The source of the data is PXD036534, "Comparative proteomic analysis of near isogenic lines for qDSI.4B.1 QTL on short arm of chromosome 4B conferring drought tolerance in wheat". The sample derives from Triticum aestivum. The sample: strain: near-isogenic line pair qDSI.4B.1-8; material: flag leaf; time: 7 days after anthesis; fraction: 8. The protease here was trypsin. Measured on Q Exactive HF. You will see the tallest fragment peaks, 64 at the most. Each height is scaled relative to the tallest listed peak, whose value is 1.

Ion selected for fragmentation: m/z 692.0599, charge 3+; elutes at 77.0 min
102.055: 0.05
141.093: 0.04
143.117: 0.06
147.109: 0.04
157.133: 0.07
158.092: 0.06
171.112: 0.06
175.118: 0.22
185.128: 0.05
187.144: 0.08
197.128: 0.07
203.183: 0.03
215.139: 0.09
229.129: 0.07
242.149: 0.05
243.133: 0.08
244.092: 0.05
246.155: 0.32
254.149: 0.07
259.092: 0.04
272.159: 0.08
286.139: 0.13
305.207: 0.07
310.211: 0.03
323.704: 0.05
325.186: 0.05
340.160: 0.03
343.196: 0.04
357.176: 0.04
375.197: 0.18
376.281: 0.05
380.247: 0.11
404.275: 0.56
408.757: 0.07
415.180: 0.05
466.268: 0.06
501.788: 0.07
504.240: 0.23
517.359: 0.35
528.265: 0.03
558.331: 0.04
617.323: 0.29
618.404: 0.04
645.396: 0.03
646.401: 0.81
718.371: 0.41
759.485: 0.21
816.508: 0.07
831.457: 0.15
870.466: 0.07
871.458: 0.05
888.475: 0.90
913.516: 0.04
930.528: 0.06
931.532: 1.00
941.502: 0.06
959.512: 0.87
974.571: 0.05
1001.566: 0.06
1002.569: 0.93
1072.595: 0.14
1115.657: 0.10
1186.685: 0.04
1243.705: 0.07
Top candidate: [iTRAQ8plex]-VLELGDAIAGLTLEEAR
ID confidence: 0.99
Elemental formula: C84[13C]7H156N23[15N]O30
Error: -2.2 ppm
Share of listed intensity explained: 91%
Order taken from the database: none
Labelled peaks:
102.055: 0.05 imm(E)
141.093: 0.04 ?
143.117: 0.06 internal LG-CO
147.109: 0.04 ?
157.133: 0.07 internal AI-CO
158.092: 0.06 y1-NH3
171.112: 0.06 internal LG
175.118: 0.22 y1
185.128: 0.05 internal AI
187.144: 0.08 internal LT-CO
197.128: 0.07 internal LT-H2O
203.183: 0.03 ?
215.139: 0.09 internal LT
229.129: 0.07 y2-NH3
242.149: 0.05 internal IAG
243.133: 0.08 internal LE
244.092: 0.05 internal GDA
246.155: 0.32 y2
254.149: 0.07 internal GLT-H2O
259.092: 0.04 internal EE
272.159: 0.08 internal GLT
286.139: 0.13 internal LGD
305.207: 0.07 ?
310.211: 0.03 ?
323.704: 0.05 ?
325.186: 0.05 ?
340.160: 0.03 ?
343.196: 0.04 internal AGLT
357.176: 0.04 internal LGDA
375.197: 0.18 y3
376.281: 0.05 a1
380.247: 0.11 ?
404.275: 0.56 b1
408.757: 0.07 ?
415.180: 0.05 internal ELGD
466.268: 0.06 ?
501.788: 0.07 ?
504.240: 0.23 y4
517.359: 0.35 b2
528.265: 0.03 ?
558.331: 0.04 ?
617.323: 0.29 y5
618.404: 0.04 a3
645.396: 0.03 ?
646.401: 0.81 b3
718.371: 0.41 y6
759.485: 0.21 b4
816.508: 0.07 b5
831.457: 0.15 y7
870.466: 0.07 y8-H2O
871.458: 0.05 y8-NH3
888.475: 0.90 y8
913.516: 0.04 b6-H2O
930.528: 0.06 ?
931.532: 1.00 b6
941.502: 0.06 y9-H2O
959.512: 0.87 y9
974.571: 0.05 ?
1001.566: 0.06 ?
1002.569: 0.93 b7
1072.595: 0.14 y10
1115.657: 0.10 b8
1186.685: 0.04 b9
1243.705: 0.07 b10